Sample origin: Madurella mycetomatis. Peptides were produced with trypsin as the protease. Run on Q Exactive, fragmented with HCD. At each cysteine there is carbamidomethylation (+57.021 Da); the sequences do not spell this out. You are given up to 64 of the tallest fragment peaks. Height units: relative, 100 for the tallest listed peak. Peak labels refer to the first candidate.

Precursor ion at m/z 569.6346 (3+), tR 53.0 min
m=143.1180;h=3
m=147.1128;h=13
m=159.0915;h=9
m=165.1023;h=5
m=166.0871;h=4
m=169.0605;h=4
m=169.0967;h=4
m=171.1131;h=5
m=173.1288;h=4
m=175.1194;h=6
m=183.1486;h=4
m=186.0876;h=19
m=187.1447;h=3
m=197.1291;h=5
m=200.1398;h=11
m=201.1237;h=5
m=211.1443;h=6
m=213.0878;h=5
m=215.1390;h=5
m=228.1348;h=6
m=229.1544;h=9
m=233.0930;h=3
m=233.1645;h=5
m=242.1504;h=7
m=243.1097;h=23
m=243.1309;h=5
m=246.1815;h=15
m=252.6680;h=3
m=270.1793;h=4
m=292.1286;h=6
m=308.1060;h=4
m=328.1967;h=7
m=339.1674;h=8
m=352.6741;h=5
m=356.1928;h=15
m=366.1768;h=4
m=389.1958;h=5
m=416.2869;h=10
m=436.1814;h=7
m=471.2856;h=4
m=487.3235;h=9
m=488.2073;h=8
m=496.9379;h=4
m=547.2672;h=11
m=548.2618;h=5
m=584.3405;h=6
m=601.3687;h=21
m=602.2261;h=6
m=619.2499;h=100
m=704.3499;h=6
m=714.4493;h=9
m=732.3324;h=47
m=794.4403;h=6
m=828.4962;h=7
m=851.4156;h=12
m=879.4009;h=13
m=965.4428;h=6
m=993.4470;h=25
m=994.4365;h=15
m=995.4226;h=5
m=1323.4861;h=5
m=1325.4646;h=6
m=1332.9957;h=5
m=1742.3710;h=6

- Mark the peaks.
    147.1128 y1 +K
  246.1815 y2 +V
  416.2869 y4 +GI
  487.3235 y5 +A
  601.3687 y6 +N
  714.4493 y7 +I
  828.4962 y8 +N
  233.0930 b2 +MT
  389.1958 b3 +R
  619.2499 b5 +DD
  732.3324 b6 +L
  879.4009 b7 +F
  993.4470 b8 +N
  229.1544 y2-NH3
  584.3405 y6-NH3
  602.2261 b5-NH3
  143.1180 int GI-CO
  171.1131 int GI
  186.0876 int NA
  200.1398 int NI-CO
  228.1348 int NI
  242.1504 int AGI
  243.1097 int NAG
  270.1793 int GIV
  356.1928 int INAG
  488.2073 int TRDD

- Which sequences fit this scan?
  MTRDDLFNINAGIVK
Assignment confidence: 0.99

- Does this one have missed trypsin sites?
  1, on the C-terminal side of R3.

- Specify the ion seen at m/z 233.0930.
  mz=233.0930; ion=b2; description=the first 2 residues (MT), charge 1+

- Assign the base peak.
  Peak m/z 619.2499 -> b5: the first 5 residues (MTRDD), charge 1+.